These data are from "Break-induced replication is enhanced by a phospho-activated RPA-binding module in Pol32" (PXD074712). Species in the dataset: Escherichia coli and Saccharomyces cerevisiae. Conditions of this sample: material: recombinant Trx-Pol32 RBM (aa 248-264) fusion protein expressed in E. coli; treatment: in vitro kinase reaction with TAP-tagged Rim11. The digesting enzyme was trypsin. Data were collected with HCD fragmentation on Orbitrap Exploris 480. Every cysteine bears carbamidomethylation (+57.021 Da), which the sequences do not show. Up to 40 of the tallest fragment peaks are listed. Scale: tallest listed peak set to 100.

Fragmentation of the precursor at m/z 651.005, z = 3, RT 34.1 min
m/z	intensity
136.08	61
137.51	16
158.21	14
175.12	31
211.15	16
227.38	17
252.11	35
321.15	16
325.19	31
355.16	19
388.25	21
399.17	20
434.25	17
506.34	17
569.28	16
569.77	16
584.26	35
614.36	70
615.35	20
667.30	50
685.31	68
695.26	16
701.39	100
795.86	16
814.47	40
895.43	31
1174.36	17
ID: HNFGQTPLNQLSPEQLK
Confidence: 0.99
PTMs: none
Elemental formula: C86H135N25O27
Calculated monoisotopic mass: 1949.9959 Da
Intensity explained: 67%
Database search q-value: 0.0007
Protein match: Flagellar regulator flk (flk, P15286)
Residues: 122-138
Taxon: Escherichia coli
Measured neutral mass: 1949.993 Da
Order taken from the database: H1-N2, G4-Q5, P7-L8, N9-Q10, P13-E14, Q15-K17
Identified fragments: 388.25 y3, 614.36 y5, 701.39 y6, 814.47 y7, 252.11 b2, 399.17 b3, 584.26 b5, 685.31 b6, 895.43 b8, 569.28 b10^2+, 667.30 b6-18, 211.15 int. PL, 325.19 int. PLN, 355.16 int. PEQ